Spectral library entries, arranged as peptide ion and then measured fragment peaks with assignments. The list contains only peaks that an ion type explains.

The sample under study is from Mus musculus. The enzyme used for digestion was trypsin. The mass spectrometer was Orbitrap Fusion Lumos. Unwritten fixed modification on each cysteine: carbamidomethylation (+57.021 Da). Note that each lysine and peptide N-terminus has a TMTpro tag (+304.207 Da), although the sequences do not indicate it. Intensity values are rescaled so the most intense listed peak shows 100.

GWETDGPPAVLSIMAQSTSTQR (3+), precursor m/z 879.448
[158.09,6] = y1-NH3
[159.09,8] = imm. W
[175.12,23] = y1
[266.15,12] = int(PPA)
[305.21,29] = whole tag
[362.23,9] = b1
[365.22,6] = int(PPAV)
[404.22,9] = y3
[491.26,10] = y4
[548.31,14] = b2
[592.30,7] = y5
[677.36,26] = b3
[679.34,16] = y6
[760.39,18] = b4-H2O
[807.39,13] = y7
[875.42,11] = b5-H2O
[893.43,36] = b5
[932.44,13] = b6-H2O
[950.45,100] = b6
[1009.47,40] = y9
[1029.49,20] = b7-H2O
[1122.55,11] = y10
[1126.55,15] = b8-H2O
[1144.56,32] = b8
[1209.58,33] = y11
[1215.59,26] = b9
[1322.67,23] = y12
Conf.: 99%

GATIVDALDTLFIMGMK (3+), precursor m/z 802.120
[120.08,7] = imm. F
[157.13,2] = int(AL-CO)
[159.08,1] = int(DA-CO)
[185.13,2] = int(AL)
[187.07,2] = int(DA)
[187.14,2] = int(TI-CO)
[199.07,1] = int(DT-H2O)
[201.12,1] = int(LD-CO)
[215.10,8] = int(VD)
[215.14,2] = int(TI)
[217.08,4] = int(DT)
[229.12,2] = int(LD)
[233.16,4] = int(LF-CO)
[261.16,3] = int(LF)
[286.14,4] = int(VDA)
[300.15,4] = int(DAL)
[305.21,6] = whole tag
[312.15,9] = int(LDT-H2O)
[328.19,3] = int(IVD)
[330.17,3] = int(LDT)
[362.24,1] = b1
[415.18,4] = int(DALD)
[433.27,4] = b2
[451.32,29] = y1
[516.31,4] = b3-H2O
[534.32,21] = b3
[582.36,11] = y2
[619.41,3] = a4
[629.39,12] = b4-H2O
[639.38,38] = y3
[647.40,61] = b4
[746.47,49] = b5
[770.42,24] = y4
[843.49,3] = b6-H2O
[861.50,66] = b6
[883.50,9] = y5
[932.54,100] = b7
[1030.57,6] = y6
[1045.62,24] = b8
[1160.65,8] = b9
[1243.68,16] = b10-H2O
[1261.69,15] = b10
[1356.77,3] = b11-H2O
Conf.: 99%

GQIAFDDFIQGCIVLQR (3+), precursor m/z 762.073
[120.08,100] = imm. F
[158.09,6] = y1-NH3
[175.12,46] = y1
[303.18,9] = y2
[305.21,41] = whole tag
[331.14,7] = int(GCI)
[334.14,6] = int(AFD)
[362.24,8] = b1
[378.13,14] = int(FDD)
[416.26,13] = y3
[462.30,7] = a2
[490.29,43] = b2
[515.33,14] = y4
[575.38,8] = a3
[603.38,53] = b3
[628.41,8] = y5
[674.41,66] = b4
[788.44,8] = y6
[821.48,9] = b5
[845.46,57] = y7
[936.51,11] = b6
[956.50,14] = y8-NH3
[973.52,47] = y8
[1051.54,52] = b7
[1086.61,17] = y9
[1198.60,16] = b8
Conf.: 99%